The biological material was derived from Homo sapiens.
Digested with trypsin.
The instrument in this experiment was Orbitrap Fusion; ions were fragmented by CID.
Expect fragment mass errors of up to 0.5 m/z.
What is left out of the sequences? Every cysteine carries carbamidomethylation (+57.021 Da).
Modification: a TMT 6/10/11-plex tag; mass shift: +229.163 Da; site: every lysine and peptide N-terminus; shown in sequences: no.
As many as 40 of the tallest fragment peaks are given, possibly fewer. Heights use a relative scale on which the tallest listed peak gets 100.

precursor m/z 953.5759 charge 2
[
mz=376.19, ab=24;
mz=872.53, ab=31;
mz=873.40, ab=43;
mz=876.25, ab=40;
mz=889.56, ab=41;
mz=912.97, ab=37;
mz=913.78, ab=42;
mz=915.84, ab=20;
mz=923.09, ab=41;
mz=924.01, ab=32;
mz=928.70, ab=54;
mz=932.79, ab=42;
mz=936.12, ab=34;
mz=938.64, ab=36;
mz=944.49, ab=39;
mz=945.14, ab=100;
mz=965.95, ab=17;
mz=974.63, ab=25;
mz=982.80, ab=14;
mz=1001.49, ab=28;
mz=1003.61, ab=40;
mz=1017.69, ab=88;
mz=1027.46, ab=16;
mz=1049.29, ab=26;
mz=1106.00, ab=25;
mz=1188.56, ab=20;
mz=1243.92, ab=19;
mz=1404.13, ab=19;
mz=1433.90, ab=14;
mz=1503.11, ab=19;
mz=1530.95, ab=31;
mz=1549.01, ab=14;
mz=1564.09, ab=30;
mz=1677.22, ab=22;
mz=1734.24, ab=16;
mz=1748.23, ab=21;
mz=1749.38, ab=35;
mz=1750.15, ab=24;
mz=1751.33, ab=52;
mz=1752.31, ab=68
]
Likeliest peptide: LLYNRPGTVSSLK (confidence 90%)
Modifications: only the fixed ones
Elemental formula: C81[13C]8H150N20[15N]2O23
Calculated monoisotopic mass: 1905.1453 Da
Share of listed intensity explained: 24%
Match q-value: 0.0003
Explained peaks: 1017.69: y8 | 889.56: b5 | 944.49: precursor-H2O 2+ | 872.53: b5-NH3 | 1530.95: b12 | 1564.09: y12 | 376.19: y1 | 1243.92: b9 | 1433.90: y11-NH3